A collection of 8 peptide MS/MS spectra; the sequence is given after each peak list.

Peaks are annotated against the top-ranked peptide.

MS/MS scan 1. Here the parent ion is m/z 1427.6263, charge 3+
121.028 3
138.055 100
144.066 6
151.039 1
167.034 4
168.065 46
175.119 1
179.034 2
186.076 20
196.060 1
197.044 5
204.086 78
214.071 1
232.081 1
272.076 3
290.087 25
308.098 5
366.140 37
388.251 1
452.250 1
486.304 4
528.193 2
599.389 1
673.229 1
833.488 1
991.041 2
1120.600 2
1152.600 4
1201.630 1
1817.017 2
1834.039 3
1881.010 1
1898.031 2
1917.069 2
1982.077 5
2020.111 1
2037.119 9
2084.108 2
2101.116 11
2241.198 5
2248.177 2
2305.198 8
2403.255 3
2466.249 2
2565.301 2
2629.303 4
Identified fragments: y(1) (175.119), y(4) (486.304), y(5) (599.389), y(7) (833.488), b(1) (452.250), b(8) (1152.600), HexNAc fragment (138.055), HexNAc fragment (144.066), HexNAc-2H2O (168.065), HexNAc-H2O (186.076), HexNAc (204.086), NeuGc-H2O (290.087), NeuGc (308.098), HexHexNAc (366.140), Hex2HexNAc (528.193), Y0 (1898.031), Y1 (2101.116), Y3 (2466.249)
Call: (+304.21)-M(+15.99)IENGSLSFLPTLR, glycosylated (about 2383 Da of glycan, composition uncertain) [probable, 90%]

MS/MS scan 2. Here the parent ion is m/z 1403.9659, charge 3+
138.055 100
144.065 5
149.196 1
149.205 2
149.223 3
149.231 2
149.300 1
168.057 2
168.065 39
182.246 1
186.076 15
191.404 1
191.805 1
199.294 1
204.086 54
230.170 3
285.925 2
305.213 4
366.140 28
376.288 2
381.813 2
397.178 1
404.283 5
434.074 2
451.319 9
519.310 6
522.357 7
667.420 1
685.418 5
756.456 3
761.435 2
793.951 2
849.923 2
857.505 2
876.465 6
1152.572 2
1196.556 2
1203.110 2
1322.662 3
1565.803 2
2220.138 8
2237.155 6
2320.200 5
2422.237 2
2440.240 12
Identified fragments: y(1) (451.319), y(2) (522.357), y(3) (685.418), y(4) (756.456), y(5) (857.505), b(1) (404.283), b(2) (519.310), b(4) (761.435), b(5) (876.465), b(7) (1152.572), a(1) (376.288), HexNAc fragment (138.055), HexNAc fragment (144.065), HexNAc-2H2O (168.065), HexNAc-H2O (186.076), HexNAc (204.086), HexHexNAc (366.140), Y0 (2237.155), Y1 (2440.240), cleaved tag (305.213)
Call: (+304.21)-VDLEDFENNTAYAK(+304.21) with an N-glycan of about 1972 Da, composition not settled, taking the precursor as the M+1 isotope peak [probable, 90%]

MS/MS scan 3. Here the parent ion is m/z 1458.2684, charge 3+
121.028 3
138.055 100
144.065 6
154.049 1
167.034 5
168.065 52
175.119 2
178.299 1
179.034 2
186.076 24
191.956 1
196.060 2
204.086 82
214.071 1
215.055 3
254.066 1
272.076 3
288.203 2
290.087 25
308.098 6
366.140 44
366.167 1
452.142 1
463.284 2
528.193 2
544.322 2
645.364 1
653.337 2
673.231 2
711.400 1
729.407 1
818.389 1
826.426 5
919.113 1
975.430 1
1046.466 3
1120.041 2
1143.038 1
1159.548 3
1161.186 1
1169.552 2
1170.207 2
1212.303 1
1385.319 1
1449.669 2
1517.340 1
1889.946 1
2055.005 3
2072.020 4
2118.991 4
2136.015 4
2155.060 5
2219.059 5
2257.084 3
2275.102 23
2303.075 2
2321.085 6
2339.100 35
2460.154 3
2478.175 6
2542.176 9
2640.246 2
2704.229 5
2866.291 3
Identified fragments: y(1) (175.119), y(2) (288.203), y(4) (544.322), y(5) (645.364), b(2) (463.284), b(4) (711.400), b(5) (826.426), b(6) (975.430), b(7) (1046.466), b(8) (1159.548), HexNAc fragment (138.055), HexNAc fragment (144.065), HexNAc-2H2O (168.065), HexNAc-H2O (186.076), HexNAc (204.086), NeuGc-H2O (290.087), NeuGc (308.098), HexHexNAc (366.140), Hex2HexNAc (528.193), Y0 (2136.015), Y1 (2339.100), Y2 (2542.176), Y3 (2704.229), Y4 (2866.291)
Call: [+304.2071]-GTFTDC[+45.9877]ALAN[+2236.7623]M[+15.9949]TQQIR [probable, 90%]

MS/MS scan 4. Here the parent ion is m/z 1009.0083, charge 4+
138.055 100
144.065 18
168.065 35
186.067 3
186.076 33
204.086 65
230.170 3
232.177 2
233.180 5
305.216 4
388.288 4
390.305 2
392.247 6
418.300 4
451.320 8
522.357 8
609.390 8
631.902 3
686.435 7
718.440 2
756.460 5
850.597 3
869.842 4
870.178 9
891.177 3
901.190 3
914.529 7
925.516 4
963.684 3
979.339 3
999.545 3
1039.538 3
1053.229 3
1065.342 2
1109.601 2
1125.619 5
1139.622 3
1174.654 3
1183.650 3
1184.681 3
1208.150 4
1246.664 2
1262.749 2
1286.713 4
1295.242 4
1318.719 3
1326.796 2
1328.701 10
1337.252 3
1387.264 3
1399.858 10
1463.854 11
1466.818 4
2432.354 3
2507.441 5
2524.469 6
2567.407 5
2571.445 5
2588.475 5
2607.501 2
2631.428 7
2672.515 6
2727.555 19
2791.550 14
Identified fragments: y(1) (451.320), y(2) (522.357), y(3) (609.390), y(4) (756.460), y(6) (914.529), y(8) (1125.619), b(1) (418.300), b(2) (850.597), b(3) (963.684), b(6) (1326.796), b(7) (1463.854), b(7)-CH4SO (1399.858), a(1) (390.305), HexNAc fragment (138.055), HexNAc fragment (144.065), HexNAc-2H2O (168.065), HexNAc-H2O (186.076), HexNAc (204.086), Y0 (2588.475), Y1 (2791.550), cleaved tag (305.216)
Call: (+304.21)-IK(+304.21)IM(+15.99)ESHPNGTFSAK(+304.21), glycosylated (about 1445 Da of glycan, composition uncertain) [probable, 90%]

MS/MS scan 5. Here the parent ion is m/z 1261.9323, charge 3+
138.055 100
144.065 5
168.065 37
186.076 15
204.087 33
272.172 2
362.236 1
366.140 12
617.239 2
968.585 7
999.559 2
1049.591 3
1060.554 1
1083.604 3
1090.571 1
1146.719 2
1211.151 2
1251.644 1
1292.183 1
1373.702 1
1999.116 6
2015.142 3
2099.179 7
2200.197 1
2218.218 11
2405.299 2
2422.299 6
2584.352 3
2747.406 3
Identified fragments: y(2) (272.172), y(5) (968.585), y(6) (1083.604), b(1) (362.236), HexNAc fragment (138.055), HexNAc fragment (144.065), HexNAc-2H2O (168.065), HexNAc-H2O (186.076), HexNAc (204.087), HexHexNAc (366.140), Y2++ (1211.151), Y3++ (1292.183), Y0 (2015.142), Y1 (2218.218)
Call: (+304.21)-GLNLTEDTYK(+304.21)PR, glycosylated (about 1769 Da of glycan, composition uncertain) [probable, 90%]

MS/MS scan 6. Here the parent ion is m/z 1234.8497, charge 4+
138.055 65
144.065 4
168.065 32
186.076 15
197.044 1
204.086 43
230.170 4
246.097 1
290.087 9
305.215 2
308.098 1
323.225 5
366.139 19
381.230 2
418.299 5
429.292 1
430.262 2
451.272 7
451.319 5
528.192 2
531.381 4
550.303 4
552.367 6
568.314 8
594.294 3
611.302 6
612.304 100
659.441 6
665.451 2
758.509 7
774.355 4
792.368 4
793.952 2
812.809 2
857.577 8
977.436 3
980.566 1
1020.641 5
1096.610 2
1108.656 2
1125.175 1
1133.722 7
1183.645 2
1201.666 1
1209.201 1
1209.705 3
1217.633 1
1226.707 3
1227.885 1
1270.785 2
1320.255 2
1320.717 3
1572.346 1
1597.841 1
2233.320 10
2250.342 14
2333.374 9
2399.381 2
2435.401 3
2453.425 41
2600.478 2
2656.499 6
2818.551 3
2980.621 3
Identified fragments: y(1) (451.319), y(2) (552.367), y(3) (665.451), y(6) (980.566), b(1) (418.299), b(2) (531.381), b(3) (659.441), b(4) (758.509), b(5) (857.577), b(6) (1020.641), b(7) (1133.722), b(8) (1270.785), HexNAc fragment (138.055), HexNAc fragment (144.065), HexNAc-2H2O (168.065), HexNAc-H2O (186.076), HexNAc (204.086), HexHexNAc (366.139), Hex2HexNAc (528.192), Y0 (2250.342), Y1 (2453.425), Y2 (2656.499), Y3 (2818.551), Y4 (2980.621), cleaved tag (305.215)
Call: (+304.21)-LLQVVYLHSNNITK(+304.21), glycosylated (about 2686 Da of glycan, composition uncertain) [probable, 90%]

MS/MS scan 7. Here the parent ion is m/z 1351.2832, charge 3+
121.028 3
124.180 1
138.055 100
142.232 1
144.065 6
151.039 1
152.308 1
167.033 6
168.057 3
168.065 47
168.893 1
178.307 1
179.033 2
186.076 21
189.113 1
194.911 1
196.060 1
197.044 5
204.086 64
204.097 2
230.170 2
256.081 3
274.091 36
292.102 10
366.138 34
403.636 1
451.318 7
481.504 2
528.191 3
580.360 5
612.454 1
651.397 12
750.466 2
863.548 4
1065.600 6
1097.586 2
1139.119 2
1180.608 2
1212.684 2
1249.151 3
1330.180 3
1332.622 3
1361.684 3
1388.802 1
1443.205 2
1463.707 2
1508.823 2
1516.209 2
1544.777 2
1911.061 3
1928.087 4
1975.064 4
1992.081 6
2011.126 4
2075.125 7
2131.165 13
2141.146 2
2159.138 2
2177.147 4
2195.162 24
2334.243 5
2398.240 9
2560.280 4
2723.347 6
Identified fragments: y(1) (451.318), y(2) (580.360), y(3) (651.397), y(4) (750.466), y(5) (863.548), y(7) (1065.600), y(8) (1212.684), HexNAc fragment (138.055), HexNAc fragment (144.065), HexNAc-2H2O (168.065), HexNAc-H2O (186.076), HexNAc (204.086), NeuAc-H2O (274.091), NeuAc (292.102), HexHexNAc (366.138), Hex2HexNAc (528.191), Y4++ (1361.684), Y0 (1992.081), Y1 (2195.162), Y2 (2398.240), Y3 (2560.280)
Call: (+304.21)-NM(+15.99)TLFSDLVAEK(+304.21) carrying about 2060 Da of N-glycan of unsettled composition [probable, 90%]

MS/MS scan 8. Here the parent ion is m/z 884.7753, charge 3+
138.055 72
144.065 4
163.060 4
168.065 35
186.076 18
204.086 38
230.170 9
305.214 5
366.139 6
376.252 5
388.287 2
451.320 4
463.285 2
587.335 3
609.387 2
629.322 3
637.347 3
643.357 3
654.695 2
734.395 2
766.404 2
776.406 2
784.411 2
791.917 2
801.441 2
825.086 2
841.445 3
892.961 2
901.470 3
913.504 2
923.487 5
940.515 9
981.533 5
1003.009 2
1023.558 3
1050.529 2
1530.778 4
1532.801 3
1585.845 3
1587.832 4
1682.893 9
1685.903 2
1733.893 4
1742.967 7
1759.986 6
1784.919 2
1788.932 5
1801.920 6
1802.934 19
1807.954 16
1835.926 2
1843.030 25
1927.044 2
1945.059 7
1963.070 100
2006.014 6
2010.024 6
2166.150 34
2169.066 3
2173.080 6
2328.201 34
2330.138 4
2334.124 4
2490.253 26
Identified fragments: y(1) (451.320), y(3) (609.387), b(1) (376.252), b(2) (463.285), b(4) (637.347), b(5) (784.411), b(6) (940.515), b(5)-H2O (766.404), b(6)-NH3 (923.487), HexNAc fragment (138.055), HexNAc fragment (144.065), HexNAc-2H2O (168.065), HexNAc-H2O (186.076), HexNAc (204.086), HexHexNAc (366.139), Y0+++ (587.335), Y0 (1759.986), Y1 (1963.070), Y2 (2166.150), Y3 (2328.201), Y4 (2490.253), cleaved tag (305.214)
Call: (+304.21)-ASSSFRPN(+892.32)GTK(+304.21) [probable, 90%]
Precursor mass error: -0.2 ppm
Matched intensity: 67%

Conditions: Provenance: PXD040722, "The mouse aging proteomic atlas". The biological source of the sample is Mus musculus. The protein sample was treated with trypsin for digestion. MS/MS acquired on Orbitrap Fusion Lumos.